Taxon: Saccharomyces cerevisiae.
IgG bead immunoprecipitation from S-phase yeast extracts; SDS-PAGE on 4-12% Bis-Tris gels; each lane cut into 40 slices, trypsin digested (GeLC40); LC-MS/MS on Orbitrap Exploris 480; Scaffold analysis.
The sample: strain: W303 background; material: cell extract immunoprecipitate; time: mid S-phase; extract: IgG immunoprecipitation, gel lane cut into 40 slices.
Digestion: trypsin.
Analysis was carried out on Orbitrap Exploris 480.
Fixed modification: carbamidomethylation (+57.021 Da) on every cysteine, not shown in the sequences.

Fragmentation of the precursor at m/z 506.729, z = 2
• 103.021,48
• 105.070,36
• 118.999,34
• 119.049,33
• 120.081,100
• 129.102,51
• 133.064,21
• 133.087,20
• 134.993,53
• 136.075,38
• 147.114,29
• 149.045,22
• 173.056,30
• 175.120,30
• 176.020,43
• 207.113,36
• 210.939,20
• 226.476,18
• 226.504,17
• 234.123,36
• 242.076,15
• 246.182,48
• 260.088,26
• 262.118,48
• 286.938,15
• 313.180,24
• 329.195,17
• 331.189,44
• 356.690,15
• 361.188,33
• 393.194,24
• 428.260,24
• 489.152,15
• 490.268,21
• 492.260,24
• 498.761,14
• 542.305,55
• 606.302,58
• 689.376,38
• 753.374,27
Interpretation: DGSFNVM(ox)AR
ID confidence: 99%
Calculated mass: 1011.4444 Da
Explained intensity: 39%
Protein match: Protein DIA2 (DIA2, Q08496)
Protein positions: 391-399
Observed mass: 1011.443 Da
Peak annotations:
120.081,imm(F)
606.302,y5
542.305,y5-CH4SO
689.376,y6-CH4SO
361.188,int FNV
173.056,b2
175.120,y1
753.374,y6
260.088,b3
428.260,y4-CH4SO
393.194,y3
492.260,y4
329.195,y3-CH4SO
242.076,b3-H2O